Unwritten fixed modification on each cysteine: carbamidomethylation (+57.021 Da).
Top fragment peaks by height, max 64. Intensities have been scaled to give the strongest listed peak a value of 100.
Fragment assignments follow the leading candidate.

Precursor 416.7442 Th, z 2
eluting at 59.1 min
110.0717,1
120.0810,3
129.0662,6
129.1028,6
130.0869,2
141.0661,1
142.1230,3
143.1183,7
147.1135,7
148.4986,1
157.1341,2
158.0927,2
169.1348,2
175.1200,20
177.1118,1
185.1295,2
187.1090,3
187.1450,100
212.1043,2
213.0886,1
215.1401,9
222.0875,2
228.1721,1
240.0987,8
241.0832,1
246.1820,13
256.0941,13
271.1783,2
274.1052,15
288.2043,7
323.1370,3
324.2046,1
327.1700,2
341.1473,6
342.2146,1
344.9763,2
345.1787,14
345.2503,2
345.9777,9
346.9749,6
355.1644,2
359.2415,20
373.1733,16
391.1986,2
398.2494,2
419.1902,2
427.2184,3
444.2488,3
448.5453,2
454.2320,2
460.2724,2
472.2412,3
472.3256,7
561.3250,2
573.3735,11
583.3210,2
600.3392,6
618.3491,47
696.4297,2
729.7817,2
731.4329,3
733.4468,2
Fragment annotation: y1 = 147.1135, y2 = 246.1820, y3 = 345.2503, y5 = 561.3250, y6 = 618.3491, y7 = 731.4329, b2 = 215.1401, y1-H2O = 129.1028, y1-NH3 = 130.0869, y2-H2O = 228.1721, y6-H2O = 600.3392, a2 = 187.1450, int. GTD-H2O = 256.0941, int. GTD = 274.1052, int. GTDV = 373.1733
Shortlist:
1) TLGTDVVK | firm
Mods: none | Backbone bonds with an ion: 6 of 7 | Protein's organism: Homo sapiens | Order not fixed by the main ion series: T4-D5

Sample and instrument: The sample material stems from Homo sapiens. Proteolytic enzyme: trypsin. The experiment used HCD for fragmentation.